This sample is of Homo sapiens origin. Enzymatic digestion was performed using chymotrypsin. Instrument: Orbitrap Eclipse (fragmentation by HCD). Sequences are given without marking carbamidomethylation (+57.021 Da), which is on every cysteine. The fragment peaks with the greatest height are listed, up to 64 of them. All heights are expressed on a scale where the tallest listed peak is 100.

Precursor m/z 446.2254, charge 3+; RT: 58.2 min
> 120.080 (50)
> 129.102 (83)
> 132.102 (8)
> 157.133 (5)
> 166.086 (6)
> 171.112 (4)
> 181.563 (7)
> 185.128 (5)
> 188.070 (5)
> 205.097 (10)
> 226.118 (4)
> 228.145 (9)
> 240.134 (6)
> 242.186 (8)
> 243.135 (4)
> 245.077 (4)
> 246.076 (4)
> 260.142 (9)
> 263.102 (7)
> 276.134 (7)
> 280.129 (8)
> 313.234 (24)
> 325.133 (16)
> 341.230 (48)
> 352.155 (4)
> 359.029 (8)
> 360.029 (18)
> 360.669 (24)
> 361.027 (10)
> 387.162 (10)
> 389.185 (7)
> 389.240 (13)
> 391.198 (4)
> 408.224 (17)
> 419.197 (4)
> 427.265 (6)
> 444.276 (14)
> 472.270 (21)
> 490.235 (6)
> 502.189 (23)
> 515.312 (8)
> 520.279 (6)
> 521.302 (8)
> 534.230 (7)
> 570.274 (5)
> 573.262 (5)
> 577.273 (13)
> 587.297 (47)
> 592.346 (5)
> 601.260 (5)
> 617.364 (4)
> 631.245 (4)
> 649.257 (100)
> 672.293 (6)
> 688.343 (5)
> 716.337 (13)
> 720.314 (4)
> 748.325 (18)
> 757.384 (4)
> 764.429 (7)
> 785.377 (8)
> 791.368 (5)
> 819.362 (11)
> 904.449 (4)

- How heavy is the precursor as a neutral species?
  Mass (neutral) 1335.654 Da, computed as (m/z − 1.00728) × 3.

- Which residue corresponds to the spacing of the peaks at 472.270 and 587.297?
  The separation is 115.027, consistent with aspartate (D) at residue mass 115.027.

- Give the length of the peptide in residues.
  It has 11 residues.

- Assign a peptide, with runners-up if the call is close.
  RALMDETMKEL - 99%

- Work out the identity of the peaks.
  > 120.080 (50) none
> 129.102 (83) none
> 132.102 (8) y1
> 157.133 (5) none
> 166.086 (6) none
> 171.112 (4) none
> 181.563 (7) none
> 185.128 (5) none
> 188.070 (5) none
> 205.097 (10) none
> 226.118 (4) none
> 228.145 (9) b2
> 240.134 (6) none
> 242.186 (8) none
> 243.135 (4) y2-H2O
> 245.077 (4) none
> 246.076 (4) none
> 260.142 (9) none
> 263.102 (7) none
> 276.134 (7) none
> 280.129 (8) none
> 313.234 (24) a3
> 325.133 (16) none
> 341.230 (48) b3
> 352.155 (4) none
> 359.029 (8) none
> 360.029 (18) none
> 360.669 (24) none
> 361.027 (10) none
> 387.162 (10) none
> 389.185 (7) MKE internal
> 389.240 (13) y3
> 391.198 (4) none
> 408.224 (17) none
> 419.197 (4) none
> 427.265 (6) none
> 444.276 (14) a4
> 472.270 (21) b4
> 490.235 (6) ETMK internal
> 502.189 (23) none
> 515.312 (8) none
> 520.279 (6) y4
> 521.302 (8) none
> 534.230 (7) none
> 570.274 (5) b5-NH3
> 573.262 (5) none
> 577.273 (13) none
> 587.297 (47) b5
> 592.346 (5) none
> 601.260 (5) none
> 617.364 (4) none
> 631.245 (4) none
> 649.257 (100) none
> 672.293 (6) none
> 688.343 (5) a6
> 716.337 (13) b6
> 720.314 (4) none
> 748.325 (18) none
> 757.384 (4) none
> 764.429 (7) none
> 785.377 (8) none
> 791.368 (5) none
> 819.362 (11) none
> 904.449 (4) none

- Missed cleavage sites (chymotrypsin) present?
  Yes; the enzyme missed 1, after L3.

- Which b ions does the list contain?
  b2, b3, b4, b5 and b6.

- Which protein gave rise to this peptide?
  Apolipoprotein E (APOE, P02649), residues 79 to 89.